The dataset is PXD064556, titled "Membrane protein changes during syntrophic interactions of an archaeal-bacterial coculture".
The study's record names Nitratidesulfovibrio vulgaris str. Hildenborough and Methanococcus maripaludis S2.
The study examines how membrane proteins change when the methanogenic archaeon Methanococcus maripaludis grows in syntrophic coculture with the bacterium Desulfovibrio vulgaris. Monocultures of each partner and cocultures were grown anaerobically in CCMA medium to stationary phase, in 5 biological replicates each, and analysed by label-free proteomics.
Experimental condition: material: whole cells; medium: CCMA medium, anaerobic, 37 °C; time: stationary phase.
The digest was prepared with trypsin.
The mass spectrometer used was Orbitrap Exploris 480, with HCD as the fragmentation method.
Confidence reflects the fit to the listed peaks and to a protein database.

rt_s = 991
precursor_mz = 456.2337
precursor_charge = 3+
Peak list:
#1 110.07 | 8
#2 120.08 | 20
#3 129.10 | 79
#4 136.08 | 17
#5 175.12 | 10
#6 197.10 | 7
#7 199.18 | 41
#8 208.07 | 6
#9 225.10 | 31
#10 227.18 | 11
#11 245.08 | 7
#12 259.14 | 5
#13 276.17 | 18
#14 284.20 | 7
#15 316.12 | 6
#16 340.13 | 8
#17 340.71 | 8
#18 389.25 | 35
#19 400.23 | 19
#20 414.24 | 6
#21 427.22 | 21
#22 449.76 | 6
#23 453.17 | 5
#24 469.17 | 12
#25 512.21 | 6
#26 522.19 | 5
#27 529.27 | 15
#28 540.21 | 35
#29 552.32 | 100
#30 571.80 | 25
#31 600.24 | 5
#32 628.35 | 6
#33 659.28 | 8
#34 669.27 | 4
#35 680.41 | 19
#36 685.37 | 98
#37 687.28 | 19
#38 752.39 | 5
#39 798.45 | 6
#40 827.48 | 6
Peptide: SHDEAFKYITR 0.99
Modifications: none
Formula: C61H91N17O19
Precursor mass error: +8.4 ppm
Share of listed intensity explained: 61%
Backbone bonds with an ion: 10 of 10
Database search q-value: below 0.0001
Protein: Enolase (eno, Q72F92)
Residues: 214-224
Species: Nitratidesulfovibrio vulgaris
Observed mass: 1365.679 Da
Order not fixed by the main ion series: none
Labelled peaks: 110.07 imm H, 120.08 imm F, 136.08 imm Y, 175.12 y1, 197.10 a2, 225.10 b2, 245.08 int(DE), 259.14 y2-17, 276.17 y2, 316.12 int(DEA), 340.13 b3, 340.71 y5(2+), 389.25 y3, 414.24 y6(2+), 427.22 y10(3+), 449.76 y7(2+), 453.17 int(HDEA), 469.17 b4, 512.21 a5, 522.19 b5-18, 540.21 b5, 552.32 y4, 571.80 y9(2+), 659.28 a6, 669.27 b6-18, 680.41 y5, 687.28 b6, 827.48 y6
Further peaks fit a co-eluting peptide: LIGVEPAGR [z=2] - 227.18 b2, 284.20 b3, 400.23 y4, 529.27 y5, 628.35 y6, 685.37 y7, 798.45 y8